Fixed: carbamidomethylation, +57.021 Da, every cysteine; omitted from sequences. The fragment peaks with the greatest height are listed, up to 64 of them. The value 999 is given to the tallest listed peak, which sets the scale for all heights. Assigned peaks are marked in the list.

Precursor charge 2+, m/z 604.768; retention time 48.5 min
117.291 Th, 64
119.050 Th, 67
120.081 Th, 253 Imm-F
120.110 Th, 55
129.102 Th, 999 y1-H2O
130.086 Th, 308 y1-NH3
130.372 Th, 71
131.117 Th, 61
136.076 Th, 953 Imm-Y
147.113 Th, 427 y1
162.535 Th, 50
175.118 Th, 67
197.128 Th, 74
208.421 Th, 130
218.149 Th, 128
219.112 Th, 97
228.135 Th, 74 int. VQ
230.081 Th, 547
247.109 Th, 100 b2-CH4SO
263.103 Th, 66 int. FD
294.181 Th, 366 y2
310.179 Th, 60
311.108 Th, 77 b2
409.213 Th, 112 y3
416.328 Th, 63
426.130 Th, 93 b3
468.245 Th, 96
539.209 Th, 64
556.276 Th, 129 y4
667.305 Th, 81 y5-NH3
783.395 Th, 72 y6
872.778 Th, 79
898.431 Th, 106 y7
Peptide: YM[Oxidation]DVQFDFK
Estimated confidence: 80%
Not ruled out: YM[Oxidation]DINFDFK 10%
Different peptides fit this precursor.
Measured neutral mass: 1207.521 Da

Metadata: This sample is of Homo sapiens origin. Conditions of this sample: run type: fraction series; material: kidney cortex biopsy, pooled; fraction: gel slice 07. Protease used: trypsin. MS instrument: Q Exactive HF.